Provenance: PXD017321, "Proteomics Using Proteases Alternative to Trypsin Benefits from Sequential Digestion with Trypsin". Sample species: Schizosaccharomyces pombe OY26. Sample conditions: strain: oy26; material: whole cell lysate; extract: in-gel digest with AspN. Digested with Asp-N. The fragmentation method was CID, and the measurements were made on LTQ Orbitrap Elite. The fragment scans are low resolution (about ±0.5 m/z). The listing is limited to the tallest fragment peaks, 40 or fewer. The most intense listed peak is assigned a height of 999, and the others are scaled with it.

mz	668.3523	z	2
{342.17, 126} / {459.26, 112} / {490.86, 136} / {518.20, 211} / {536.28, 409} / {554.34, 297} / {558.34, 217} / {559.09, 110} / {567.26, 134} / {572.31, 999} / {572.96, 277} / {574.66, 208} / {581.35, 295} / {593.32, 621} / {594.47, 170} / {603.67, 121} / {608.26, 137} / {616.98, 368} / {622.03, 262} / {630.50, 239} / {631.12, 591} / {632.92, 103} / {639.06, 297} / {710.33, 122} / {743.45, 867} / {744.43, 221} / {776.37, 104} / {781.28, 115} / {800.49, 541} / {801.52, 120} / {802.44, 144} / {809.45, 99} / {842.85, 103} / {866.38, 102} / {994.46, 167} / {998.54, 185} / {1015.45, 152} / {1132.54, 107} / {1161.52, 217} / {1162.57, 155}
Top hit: DIIKC[Carbamidomethyl]LGPTYVG, probability 99%
Modifications: carbamidomethylation on C5 | Formula: C60H98N14O18S | Calculated mass: 1334.6904 Da | Mass error: -0.3 ppm | Share of listed intensity explained: 51% | Bond coverage: 8 of 11 | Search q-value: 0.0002 | Species: Schizosaccharomyces pombe
Fragment matches: 536.28 y5 | 593.32 y6 | 866.38 y8 | 994.46 y9 | 554.34 y10++ | 342.17 b3 | 743.45 b6 | 800.49 b7 | 998.54 b9 | 1161.52 b10 | 581.35 b10++ | 631.12 b11++ | 594.47 y6 M+1 | 744.43 b6 M+1 | 801.52 b7 M+1 | 1162.57 b10 M+1